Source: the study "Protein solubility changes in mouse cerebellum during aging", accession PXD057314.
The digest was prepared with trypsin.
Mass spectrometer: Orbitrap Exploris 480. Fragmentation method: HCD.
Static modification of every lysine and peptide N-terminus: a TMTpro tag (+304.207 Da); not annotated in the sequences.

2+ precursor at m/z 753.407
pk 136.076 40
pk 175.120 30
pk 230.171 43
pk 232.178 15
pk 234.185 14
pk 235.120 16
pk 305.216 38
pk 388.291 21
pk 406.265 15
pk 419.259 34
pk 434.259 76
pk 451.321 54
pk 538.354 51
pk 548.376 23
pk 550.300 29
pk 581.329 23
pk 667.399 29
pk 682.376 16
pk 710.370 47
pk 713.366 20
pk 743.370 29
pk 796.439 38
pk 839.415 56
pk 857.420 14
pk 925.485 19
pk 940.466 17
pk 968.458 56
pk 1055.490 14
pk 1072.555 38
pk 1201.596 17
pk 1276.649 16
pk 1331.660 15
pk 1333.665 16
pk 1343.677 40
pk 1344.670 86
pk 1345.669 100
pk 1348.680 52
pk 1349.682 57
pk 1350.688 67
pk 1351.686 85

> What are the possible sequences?
1. EFEEESK 99%

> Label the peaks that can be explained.
m/z 305.216: whole tag
m/z 406.265: a(1)
m/z 434.259: b(1)
m/z 451.321: y(1)
m/z 538.354: y(2)
m/z 581.329: b(2)
m/z 667.399: y(3)
m/z 682.376: a(3)
m/z 710.370: b(3)
m/z 796.439: y(4)
m/z 839.415: b(4)
m/z 925.485: y(5)
m/z 940.466: a(5)
m/z 968.458: b(5)
m/z 1055.490: b(6)
m/z 1072.555: y(6)